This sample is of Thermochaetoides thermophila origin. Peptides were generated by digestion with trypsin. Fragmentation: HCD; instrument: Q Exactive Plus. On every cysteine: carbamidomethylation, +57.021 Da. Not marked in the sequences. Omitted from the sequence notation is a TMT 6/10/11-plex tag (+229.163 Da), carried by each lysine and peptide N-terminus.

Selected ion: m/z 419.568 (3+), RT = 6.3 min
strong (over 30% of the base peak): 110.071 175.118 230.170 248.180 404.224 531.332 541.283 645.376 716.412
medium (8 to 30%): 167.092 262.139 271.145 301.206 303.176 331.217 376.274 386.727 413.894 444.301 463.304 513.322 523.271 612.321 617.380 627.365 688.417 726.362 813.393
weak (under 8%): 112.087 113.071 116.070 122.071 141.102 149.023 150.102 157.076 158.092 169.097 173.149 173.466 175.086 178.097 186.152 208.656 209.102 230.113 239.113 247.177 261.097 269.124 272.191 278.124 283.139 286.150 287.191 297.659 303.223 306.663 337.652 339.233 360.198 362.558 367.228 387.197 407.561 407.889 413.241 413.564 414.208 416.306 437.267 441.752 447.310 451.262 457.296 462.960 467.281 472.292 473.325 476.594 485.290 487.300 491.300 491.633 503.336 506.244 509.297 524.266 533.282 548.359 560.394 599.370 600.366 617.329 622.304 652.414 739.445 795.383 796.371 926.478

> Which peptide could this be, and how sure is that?
1) TLSNAHTQR, very strong, 99%

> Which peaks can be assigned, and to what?
y(1) +R: 175.12
y(2) +Q: 303.18
y(3) +T: 404.22
y(4) +H: 541.28
y(4)²⁺: 271.15
y(5) +A: 612.32
y(5)²⁺: 306.66
y(6) +N: 726.36
y(7) +S: 813.39
y(8) +L: 926.48
b(1) +T: 331.22
b(2) +L: 444.30
b(3) +S: 531.33
b(4) +N: 645.38
b(5) +A: 716.41
y(1)-NH3: 158.09
y(2)-NH3: 286.15
y(3)-NH3: 387.20
y(4)-H2O: 523.27
y(4)-H2O²⁺: 262.14
y(5)-H2O²⁺: 297.66
y(7)-H2O: 795.38
y(7)-NH3: 796.37
b(3)-H2O: 513.32
b(4)-H2O: 627.37
b(8)-NH3²⁺: 533.28
a(1): 303.22
a(2): 416.31
a(3): 503.34
a(4): 617.38
a(5): 688.42
prec-H2O³⁺: 413.56
prec-NH3³⁺: 413.89
int. AH: 209.10
int. TQ: 230.11
int. HT: 239.11
Imm-H: 110.07
Imm-R-NH3: 112.09
cleaved tag: 230.17

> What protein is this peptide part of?
Uncharacterized protein (CTHT_0002710, G0RZE8, Chaetomium thermophilum), residues 175 to 183.